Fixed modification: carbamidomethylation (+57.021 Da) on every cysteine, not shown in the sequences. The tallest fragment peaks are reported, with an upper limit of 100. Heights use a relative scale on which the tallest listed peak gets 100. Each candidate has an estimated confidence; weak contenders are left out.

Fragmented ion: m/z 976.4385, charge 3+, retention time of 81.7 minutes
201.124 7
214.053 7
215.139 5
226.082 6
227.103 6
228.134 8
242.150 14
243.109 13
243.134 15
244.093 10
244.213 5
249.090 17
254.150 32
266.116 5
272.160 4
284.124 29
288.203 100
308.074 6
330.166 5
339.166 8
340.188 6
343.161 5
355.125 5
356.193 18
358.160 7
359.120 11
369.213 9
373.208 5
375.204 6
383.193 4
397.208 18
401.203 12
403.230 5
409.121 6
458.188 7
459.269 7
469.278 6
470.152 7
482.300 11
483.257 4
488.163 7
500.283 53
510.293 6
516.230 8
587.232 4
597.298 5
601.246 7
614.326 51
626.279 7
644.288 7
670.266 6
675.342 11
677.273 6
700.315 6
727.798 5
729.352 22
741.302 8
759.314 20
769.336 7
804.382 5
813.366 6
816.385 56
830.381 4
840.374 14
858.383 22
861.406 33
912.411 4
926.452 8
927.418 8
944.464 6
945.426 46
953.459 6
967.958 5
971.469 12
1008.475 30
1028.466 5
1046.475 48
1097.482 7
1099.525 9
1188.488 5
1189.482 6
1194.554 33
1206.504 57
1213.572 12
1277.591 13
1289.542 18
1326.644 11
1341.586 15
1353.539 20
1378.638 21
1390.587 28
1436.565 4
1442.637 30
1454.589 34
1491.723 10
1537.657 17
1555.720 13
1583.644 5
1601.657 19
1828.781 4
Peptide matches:
1. ASLEDQDVLQNLFTM(ox)CTESDNPDLR, near certain, 99%
Formula: C120H191N33O48S2
Calculated monoisotopic mass: 2926.2961 Da
Error: -0.8 ppm
Explained intensity: 70%
Bonds covered: 21 of 24
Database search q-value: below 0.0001
From protein: AP complex subunit beta (EHI_023600, A0A8U0WPZ3)
Residues: 495-519
Organism: Entamoeba histolytica
Neutral mass: 2926.294 Da
Order taken from the database: A1-L3, L24-R25
Annotated peaks: 201.124 -> int(SL) | 215.139 -> int(LE-CO) | 228.134 -> int(NL) | 242.150 -> int(LQ) | 243.109 -> int(QN) | 243.134 -> int(LE) | 244.093 -> int(DQ) | 249.090 -> int(TM(ox)) | 254.150 -> b_3-H2O | 272.160 -> b_3 | 288.203 -> y_2 | 308.074 -> int(M(ox)C) | 330.166 -> int(SLE) | 343.161 -> int(QDV) | 356.193 -> int(LQN) | 358.160 -> int(LED) | 359.120 -> int(DQD) | 373.208 -> a_4 | 375.204 -> int(NLF) | 383.193 -> b_4-H2O | 401.203 -> b_4 | 403.230 -> y_3 | 409.121 -> int(TM(ox)C) | 458.188 -> int(DQDV) | 469.278 -> int(LQNL) | 483.257 -> y_4-NH3 | 488.163 -> int(EDQD) | 500.283 -> y_4 | 516.230 -> b_5 | 597.298 -> y_5-NH3 | 614.326 -> y_5 | 626.279 -> b_6-H2O | 644.288 -> b_6 | 677.273 -> y_11(2+) | 727.798 -> y_12(2+) | 729.352 -> y_6 | 741.302 -> b_7-H2O | 759.314 -> b_7 | 816.385 -> y_7 | 840.374 -> b_8-H2O | 858.383 -> b_8 | 927.418 -> y_8-H2O | 945.426 -> y_8 | 953.459 -> b_9-H2O | 971.469 -> b_9 | 1028.466 -> y_9-H2O | 1046.475 -> y_9 | 1099.525 -> b_10 | 1188.488 -> y_10-H2O | 1189.482 -> y_10-NH3 | 1206.504 -> y_10 | 1213.572 -> b_11 | 1289.542 -> y_11-CH4SO | 1326.644 -> b_12 | 1353.539 -> y_11 | 1390.587 -> y_12-CH4SO | 1436.565 -> y_12-H2O | 1454.589 -> y_12 | 1537.657 -> y_13-CH4SO | 1583.644 -> y_13-H2O | 1601.657 -> y_13 | 1828.781 -> y_15
Looks chimeric with: GPELLTM(ox)WFGESEANVR/2 at m/z 976.46, with 284.124 -> b_3 | 397.208 -> b_4 | 459.269 -> y_4 | 510.293 -> b_5 | 675.342 -> y_6 | 804.382 -> y_7 | 861.406 -> y_8 | 1008.475 -> y_9 | 1194.554 -> y_10 | 1277.591 -> b_11 | 1341.586 -> y_11 | 1442.637 -> y_12 | 1555.720 -> y_13

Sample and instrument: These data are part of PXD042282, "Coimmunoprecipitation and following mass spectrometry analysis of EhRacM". The sample originates from Entamoeba histolytica HM-1:IMSS. The sample: strain: HM-1:IMSS; material: trophozoites; genotype: HA-EhRacM overexpression; treatment: DSP crosslinking; medium: BIS medium; extract: anti-HA co-immunoprecipitation eluate. The proteins had been digested by trypsin. Acquisition instrument: Orbitrap Fusion Lumos.